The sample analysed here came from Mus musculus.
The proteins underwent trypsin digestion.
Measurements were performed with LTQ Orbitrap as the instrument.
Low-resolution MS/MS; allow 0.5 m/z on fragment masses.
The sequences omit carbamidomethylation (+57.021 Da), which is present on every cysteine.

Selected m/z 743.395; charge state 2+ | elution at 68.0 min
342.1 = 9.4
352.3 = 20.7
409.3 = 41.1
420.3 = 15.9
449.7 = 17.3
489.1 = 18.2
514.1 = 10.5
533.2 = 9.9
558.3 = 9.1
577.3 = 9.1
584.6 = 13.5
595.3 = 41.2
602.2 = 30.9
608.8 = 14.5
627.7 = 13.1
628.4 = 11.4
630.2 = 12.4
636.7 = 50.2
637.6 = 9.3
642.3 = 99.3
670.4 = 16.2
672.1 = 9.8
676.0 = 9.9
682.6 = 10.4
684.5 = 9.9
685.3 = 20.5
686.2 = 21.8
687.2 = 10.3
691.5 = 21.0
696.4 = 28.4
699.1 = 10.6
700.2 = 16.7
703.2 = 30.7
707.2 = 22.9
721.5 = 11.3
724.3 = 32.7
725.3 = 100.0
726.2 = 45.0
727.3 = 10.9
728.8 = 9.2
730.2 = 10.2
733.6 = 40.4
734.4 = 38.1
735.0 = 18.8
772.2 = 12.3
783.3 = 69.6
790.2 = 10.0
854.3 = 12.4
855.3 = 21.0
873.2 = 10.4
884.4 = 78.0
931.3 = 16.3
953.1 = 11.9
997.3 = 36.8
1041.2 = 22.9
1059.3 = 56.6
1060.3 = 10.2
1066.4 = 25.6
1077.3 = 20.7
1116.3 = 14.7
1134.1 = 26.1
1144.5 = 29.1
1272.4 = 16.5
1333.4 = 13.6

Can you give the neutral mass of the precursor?
In daltons, 1484.775, from (m/z − 1.00728) × 2.

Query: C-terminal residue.
K (lysine).

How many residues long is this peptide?
Residue count: 14.

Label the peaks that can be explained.
352.3 is y3 +AQK[Label:13C(6)], 409.3 is y4 +G, 595.3 is y5 +W, 696.4 is y6 +T, 783.3 is y7 +S, 884.4 is y8 +T, 997.3 is y9 +L, 1144.5 is y10 +F, 1272.4 is y11 +Q, 636.7 is y11++, 342.1 is b4, 489.1 is b5 +F, 602.2 is b6 +L, 703.2 is b7 +T, 790.2 is b8 +S, 1077.3 is b10 +TW, 1333.4 is b13 +GAQ, 685.3 is b7-H2O, 686.2 is b7-NH3, 772.2 is b8-H2O, 687.2 is b7-NH3 M+1

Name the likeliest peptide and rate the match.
{"AAAQFLTSTWGAQK[Label:13C(6)]": "99%"}